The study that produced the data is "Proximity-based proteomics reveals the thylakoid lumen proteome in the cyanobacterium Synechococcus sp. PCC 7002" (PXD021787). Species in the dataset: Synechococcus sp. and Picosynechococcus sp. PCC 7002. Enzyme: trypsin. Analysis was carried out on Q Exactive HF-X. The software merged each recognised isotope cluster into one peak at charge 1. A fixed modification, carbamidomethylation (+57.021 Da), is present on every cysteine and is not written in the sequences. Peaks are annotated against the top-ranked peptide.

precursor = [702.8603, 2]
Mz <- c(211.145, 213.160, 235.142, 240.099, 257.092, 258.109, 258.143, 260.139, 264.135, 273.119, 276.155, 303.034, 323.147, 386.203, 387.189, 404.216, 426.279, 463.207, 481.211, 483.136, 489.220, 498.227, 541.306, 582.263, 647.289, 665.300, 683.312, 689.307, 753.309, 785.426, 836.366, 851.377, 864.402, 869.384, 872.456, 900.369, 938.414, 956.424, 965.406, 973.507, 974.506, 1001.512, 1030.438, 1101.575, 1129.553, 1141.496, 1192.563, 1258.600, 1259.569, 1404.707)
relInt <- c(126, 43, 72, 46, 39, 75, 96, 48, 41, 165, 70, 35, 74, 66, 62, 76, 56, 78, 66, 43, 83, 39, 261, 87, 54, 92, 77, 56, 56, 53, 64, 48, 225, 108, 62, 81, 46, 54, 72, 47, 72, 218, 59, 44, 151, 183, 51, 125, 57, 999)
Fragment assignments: 1404.71: precursor | 541.31: b5 | 864.40: y7 | 1001.51: b9 | 1129.55: b10 | 1258.60: b11 | 258.14: y2-H2O | 404.22: y3 | 276.16: y2 | 386.20: y3-H2O | 481.21: y8-H2O++ | 872.46: b8 | 387.19: y3-NH3 | 426.28: b4 | 785.43: b7 | 1192.56: y10 | 973.51: a9 | 213.16: b2
Candidates:
1. VLGRDPFSEQEK | high, 99%
Chemical formula: C61H97N17O21 | Mass error: +1.1 ppm | Bond coverage: 8 of 11 | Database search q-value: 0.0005 | From protein: Phycobilisome rod-core linker polypeptide CpcG (cpcG, Q05238) | Protein positions: 111-122 | Order not shown by the fragments: V1-L2, G3-R4, P6-F7